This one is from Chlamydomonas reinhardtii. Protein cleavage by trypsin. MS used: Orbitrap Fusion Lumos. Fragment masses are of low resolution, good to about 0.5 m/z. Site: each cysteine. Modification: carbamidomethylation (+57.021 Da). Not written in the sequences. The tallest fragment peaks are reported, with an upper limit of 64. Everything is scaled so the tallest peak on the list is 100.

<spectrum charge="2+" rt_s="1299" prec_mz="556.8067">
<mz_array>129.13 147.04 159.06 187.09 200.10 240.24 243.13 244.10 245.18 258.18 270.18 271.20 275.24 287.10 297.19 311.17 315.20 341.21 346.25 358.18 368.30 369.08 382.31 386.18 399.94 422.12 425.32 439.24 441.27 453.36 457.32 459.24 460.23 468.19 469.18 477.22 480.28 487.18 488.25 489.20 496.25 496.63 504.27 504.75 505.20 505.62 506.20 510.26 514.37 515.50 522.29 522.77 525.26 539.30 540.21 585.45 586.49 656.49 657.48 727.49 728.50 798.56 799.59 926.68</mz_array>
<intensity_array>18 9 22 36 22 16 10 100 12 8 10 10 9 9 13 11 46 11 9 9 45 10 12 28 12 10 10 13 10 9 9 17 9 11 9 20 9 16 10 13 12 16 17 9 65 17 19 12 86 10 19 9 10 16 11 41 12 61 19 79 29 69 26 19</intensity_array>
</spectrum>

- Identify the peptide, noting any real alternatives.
  DAGAAAAAPAAKK
Assignment confidence: 99%

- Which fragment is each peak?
  b3 244.10, y5 514.37, y8 727.49, y9 798.56, y7 656.49, b4 315.20, b5-H2O 368.30, y6 585.45, b2 187.09, y8 13C 728.50, b5 386.18, y9 13C 799.59, a2 159.06, y7 13C 657.48, y11 926.68, y1-H2O 129.13, b6-H2O 439.24, b4-H2O 297.19, y6 13C 586.49, y9++ 399.94, b7-H2O 510.26, y5 13C 515.50, y2 275.24, a5 358.18, b6 457.32, a4 287.10, y1 147.04, y3 346.25